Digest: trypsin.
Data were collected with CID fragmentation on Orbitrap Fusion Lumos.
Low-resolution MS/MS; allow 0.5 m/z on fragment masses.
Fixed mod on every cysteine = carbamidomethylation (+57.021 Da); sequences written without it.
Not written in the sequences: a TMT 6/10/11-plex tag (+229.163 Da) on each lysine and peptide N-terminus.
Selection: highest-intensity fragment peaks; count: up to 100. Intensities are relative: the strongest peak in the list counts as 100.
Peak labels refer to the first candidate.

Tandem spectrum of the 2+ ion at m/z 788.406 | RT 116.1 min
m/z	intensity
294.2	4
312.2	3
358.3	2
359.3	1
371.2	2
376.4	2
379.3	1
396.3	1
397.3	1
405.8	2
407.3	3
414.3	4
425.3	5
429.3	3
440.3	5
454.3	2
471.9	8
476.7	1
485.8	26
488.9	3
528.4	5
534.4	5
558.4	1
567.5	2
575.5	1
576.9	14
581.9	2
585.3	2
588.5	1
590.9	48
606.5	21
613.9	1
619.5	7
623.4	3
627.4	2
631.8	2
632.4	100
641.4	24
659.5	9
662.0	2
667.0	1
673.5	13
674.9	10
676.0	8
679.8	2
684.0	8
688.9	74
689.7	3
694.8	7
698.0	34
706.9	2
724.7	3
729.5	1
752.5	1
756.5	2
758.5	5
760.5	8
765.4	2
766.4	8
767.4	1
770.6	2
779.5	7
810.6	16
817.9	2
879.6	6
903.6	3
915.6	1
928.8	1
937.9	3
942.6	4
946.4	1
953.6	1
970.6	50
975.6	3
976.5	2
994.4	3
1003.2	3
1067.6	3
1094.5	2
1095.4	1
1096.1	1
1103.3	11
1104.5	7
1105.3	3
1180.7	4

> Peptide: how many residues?
Peptide length = 12 residues.

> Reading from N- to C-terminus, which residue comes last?
Tyrosine, i.e. Y.

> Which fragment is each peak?
606.5 is y_5, 766.4 is y_6, 903.6 is y_7, 673.5 is b_5, 810.6 is b_6, 970.6 is b_7, 485.8 is b_7++, 1067.6 is b_8, 1180.7 is b_9, 590.9 is b_9++, 641.4 is b_10++, 698.0 is b_11++, 632.4 is b_10-H2O++, 688.9 is b_11-H2O++, 942.6 is a_7, 779.5 is precursor-H2O++, 767.4 is y_6 isotope

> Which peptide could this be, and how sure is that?
ALGSDHCPITLY, confident, 99%